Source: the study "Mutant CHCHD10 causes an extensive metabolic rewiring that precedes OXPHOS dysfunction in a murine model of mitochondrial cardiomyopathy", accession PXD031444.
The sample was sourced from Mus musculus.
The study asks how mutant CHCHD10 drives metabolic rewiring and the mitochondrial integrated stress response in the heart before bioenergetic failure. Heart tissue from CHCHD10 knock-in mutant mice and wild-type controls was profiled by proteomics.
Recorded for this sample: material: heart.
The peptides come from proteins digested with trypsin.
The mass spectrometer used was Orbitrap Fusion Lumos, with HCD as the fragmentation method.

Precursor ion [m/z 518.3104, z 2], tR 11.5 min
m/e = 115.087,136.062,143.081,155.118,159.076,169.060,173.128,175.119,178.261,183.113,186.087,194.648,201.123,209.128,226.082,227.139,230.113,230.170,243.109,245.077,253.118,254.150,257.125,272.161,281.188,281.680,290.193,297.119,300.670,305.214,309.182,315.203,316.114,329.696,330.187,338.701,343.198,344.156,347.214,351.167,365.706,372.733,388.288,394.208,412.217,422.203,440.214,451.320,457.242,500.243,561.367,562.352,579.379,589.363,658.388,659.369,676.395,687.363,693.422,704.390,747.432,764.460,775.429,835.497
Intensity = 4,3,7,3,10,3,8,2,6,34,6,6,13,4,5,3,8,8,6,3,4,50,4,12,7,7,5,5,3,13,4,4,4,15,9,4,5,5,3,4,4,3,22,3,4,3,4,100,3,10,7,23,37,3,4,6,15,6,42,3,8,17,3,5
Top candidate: LSAANQK[TMTpro], almost certain
Modified residues: a TMTpro tag on K7 | Precursor mass error: +1.7 ppm | Intensity explained: 70% | Backbone bonds with an ion: 5 of 6 | Observed mass: 1034.606 Da
Matched peaks: 115.087 internal AA-CO, 143.081 internal AA, 159.076 internal SA, 173.128 a2, 183.113 b2-H2O, 186.087 internal AN, 201.123 b2, 230.113 internal SAA, 243.109 internal NQ, 254.150 b3-H2O, 257.125 internal AAN, 272.161 b3, 305.214 cleaved tag, 315.203 a4, 343.198 b4, 344.156 internal SAAN, 440.214 b5-NH3, 451.320 y1, 457.242 b5, 561.367 y2-H2O, 562.352 y2-NH3, 579.379 y2, 676.395 y3-NH3, 693.422 y3, 747.432 y4-NH3, 764.460 y4, 835.497 y5